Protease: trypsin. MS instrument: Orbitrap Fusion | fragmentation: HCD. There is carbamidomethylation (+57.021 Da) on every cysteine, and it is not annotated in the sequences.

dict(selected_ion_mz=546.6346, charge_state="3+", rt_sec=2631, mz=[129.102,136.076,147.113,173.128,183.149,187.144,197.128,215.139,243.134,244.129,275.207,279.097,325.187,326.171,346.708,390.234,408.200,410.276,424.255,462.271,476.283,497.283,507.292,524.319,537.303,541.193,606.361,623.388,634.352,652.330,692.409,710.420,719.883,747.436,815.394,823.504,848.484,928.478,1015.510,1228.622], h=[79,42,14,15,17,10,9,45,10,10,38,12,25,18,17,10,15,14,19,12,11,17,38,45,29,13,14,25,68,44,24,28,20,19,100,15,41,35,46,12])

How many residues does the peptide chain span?
A total of 14 residues.

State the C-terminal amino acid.
K, lysine.

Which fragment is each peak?
* 147.11 = y1 +K
* 275.21 = y2 +K
* 390.23 = y3 +D
* 537.30 = y4 +F
* 652.33 = y5 +D
* 815.39 = y6 +Y
* 408.20 = y6²⁺
* 928.48 = y7 +I
* 1015.51 = y8 +S
* 1228.62 = y10 +NV
* 719.88 = y12²⁺ +PI
* 410.28 = b4
* 524.32 = b5 +N
* 623.39 = b6 +V
* 710.42 = b7 +S
* 823.50 = b8 +I
* 129.10 = y1-H2O
* 197.13 = b4-NH3²⁺
* 507.29 = b5-NH3
* 606.36 = b6-NH3
* 692.41 = b7-H2O
* 346.71 = b7-H2O²⁺
* 244.13 = internal-DK
* 279.10 = internal-YD
* 325.19 = internal-PIN
* 424.26 = internal-PINV
* 541.19 = internal-YDFD
* 136.08 = Y immonium

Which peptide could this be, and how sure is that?
KAPINVSIYDFDKK (very strong)
Likely interfering peptide: EITLSATSLR (2+), giving b2 243.13, y4 476.28, y6 634.35, y7 747.44, y8 848.48